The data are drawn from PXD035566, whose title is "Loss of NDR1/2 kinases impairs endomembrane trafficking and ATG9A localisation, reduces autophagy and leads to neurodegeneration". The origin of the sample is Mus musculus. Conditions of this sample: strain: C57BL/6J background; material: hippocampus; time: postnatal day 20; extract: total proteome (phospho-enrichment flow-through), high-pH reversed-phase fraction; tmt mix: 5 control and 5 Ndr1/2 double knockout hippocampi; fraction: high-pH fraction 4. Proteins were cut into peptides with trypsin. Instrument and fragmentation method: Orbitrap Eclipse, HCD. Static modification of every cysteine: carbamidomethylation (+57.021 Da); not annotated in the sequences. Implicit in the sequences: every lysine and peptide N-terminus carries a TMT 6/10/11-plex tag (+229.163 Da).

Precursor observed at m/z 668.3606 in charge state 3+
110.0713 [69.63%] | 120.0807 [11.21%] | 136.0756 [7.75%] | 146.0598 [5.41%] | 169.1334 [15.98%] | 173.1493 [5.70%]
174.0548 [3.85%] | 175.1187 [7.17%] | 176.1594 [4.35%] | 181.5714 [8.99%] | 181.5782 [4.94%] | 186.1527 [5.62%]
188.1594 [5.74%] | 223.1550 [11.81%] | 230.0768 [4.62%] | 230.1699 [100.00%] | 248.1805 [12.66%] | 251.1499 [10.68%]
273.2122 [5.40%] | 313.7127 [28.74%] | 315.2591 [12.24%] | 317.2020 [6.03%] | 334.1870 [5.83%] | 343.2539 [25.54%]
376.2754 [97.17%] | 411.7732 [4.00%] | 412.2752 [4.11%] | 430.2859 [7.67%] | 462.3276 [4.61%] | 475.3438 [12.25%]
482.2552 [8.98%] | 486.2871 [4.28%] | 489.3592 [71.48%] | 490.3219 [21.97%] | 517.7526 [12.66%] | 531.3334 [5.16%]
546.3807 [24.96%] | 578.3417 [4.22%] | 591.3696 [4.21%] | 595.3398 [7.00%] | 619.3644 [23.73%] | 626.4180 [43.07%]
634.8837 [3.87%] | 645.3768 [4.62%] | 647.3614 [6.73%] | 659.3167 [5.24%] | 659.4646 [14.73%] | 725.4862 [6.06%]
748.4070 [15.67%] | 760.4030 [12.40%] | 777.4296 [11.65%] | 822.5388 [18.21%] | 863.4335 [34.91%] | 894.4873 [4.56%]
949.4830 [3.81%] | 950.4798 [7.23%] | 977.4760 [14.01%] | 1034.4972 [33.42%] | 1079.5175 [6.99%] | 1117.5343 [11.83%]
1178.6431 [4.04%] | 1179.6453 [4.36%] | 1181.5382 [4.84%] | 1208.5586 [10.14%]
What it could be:
1) LFQ(+0.98)EDNGM(+15.99)PVHLK (99%)
Mods: deamidation on Q3 and oxidation on M8; Formula: C84[13C]8H145N19[15N]2O26S; Calculated monoisotopic mass: 2002.0599 Da; Mass error: +0.0 ppm; Intensity explained: 71%; Bonds covered: 12 of 12; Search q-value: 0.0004; Protein match: Cytochrome c oxidase subunit 7A2, mitochondrial (Cox7a2, P48771); Residues: 34-46; Protein's organism: Mus musculus; Precursor neutral mass: 2002.060 Da; Residues whose order the peaks leave open: none
What each peak is:
110.0713: H immonium
120.0807: F immonium
223.1550: HL-CO internal
230.0768: DN internal
230.1699: intact tag
251.1499: HL internal
313.7127: y3++
315.2591: a1
334.1870: PVH internal
343.2539: b1
376.2754: y1
411.7732: y5++
412.2752: y5++ M+1
462.3276: a2
489.3592: y2
490.3219: b2
591.3696: a3
619.3644: b3
626.4180: y3
725.4862: y4
748.4070: b4
822.5388: y5
863.4335: b5
949.4830: a6
977.4760: b6
1034.4972: b7
1117.5343: b8-CH4SO
1181.5382: b8